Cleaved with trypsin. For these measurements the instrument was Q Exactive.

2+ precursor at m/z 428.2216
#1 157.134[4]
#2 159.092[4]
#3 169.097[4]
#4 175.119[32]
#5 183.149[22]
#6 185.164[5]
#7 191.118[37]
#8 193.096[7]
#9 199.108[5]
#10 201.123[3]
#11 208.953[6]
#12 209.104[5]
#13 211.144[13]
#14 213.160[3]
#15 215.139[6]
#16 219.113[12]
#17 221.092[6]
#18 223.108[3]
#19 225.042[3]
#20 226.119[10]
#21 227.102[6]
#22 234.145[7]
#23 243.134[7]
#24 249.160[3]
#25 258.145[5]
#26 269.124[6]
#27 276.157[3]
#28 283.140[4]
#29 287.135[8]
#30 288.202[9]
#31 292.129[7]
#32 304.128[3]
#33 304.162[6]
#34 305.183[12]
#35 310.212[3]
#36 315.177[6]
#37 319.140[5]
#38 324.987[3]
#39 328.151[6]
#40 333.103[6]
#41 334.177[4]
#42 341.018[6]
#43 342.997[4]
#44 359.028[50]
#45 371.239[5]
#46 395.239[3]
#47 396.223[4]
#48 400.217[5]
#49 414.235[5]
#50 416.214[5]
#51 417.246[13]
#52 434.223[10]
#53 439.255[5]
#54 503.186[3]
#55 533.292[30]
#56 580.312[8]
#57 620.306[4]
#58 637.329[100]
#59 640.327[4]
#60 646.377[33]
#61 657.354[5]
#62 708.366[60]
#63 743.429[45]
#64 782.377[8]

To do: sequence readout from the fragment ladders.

Converting the precursor at m/z 428.2216 (2+) to neutral mass gives 854.429 Da.

y series, reading in from the C-terminus, initial value water plus a proton (19.018):
y1 175.119: +156.101 = R
y2 304.162: +129.043 = E
y3 417.246: +113.084 = L/I
y4 580.312: +163.066 = Y
y5 637.329: +57.017 = G
y6 708.366: +71.037 = A
Difference between MH+ and the last y ion: 147.07 = F

The matched sequence, FAGYIER, has a theoretical mass of 854.429 Da. The masses do not tell L from I, so that choice is not read from the ladders.

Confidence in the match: 0.99
What each peak is:
175.119	y1
191.118	a2
219.113	b2
287.135	y2-NH3
292.129	internal-AGY
304.162	y2
334.177	internal-GYI
400.217	y3-NH3
417.246	y3
580.312	y4
620.306	y5-NH3
637.329	y5
708.366	y6